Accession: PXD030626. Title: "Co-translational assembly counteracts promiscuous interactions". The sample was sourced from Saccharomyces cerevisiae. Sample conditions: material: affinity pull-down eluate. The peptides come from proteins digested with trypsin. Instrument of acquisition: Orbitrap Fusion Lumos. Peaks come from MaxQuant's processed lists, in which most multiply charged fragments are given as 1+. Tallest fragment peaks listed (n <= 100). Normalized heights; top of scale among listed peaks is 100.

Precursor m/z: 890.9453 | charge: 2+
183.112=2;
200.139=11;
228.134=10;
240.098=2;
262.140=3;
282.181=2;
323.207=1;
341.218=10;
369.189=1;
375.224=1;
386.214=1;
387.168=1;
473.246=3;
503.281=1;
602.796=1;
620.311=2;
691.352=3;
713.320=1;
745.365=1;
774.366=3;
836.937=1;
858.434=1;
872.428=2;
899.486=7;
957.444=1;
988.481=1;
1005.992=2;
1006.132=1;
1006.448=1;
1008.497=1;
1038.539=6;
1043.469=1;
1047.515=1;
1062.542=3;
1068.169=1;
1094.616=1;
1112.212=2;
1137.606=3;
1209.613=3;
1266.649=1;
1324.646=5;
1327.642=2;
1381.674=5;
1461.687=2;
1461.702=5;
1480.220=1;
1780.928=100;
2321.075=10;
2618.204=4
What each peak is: y(3) 386.214 | y(4) 473.246 | y(5) 620.311 | y(6) 691.352 | y(9) 1038.539 | y(10) 1137.606 | y(11) 1266.649 | y(12) 1381.674 | y(3)-NH3 369.189 | b(2)-H2O 183.112
Putative peptide: LSAQDEVFSLAFSPNR, 90%
Molecular formula: C79H121N21O26 | Explained intensity: 12% | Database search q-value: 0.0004 | Taxon: Saccharomyces cerevisiae | Precursor neutral mass: 1779.876 Da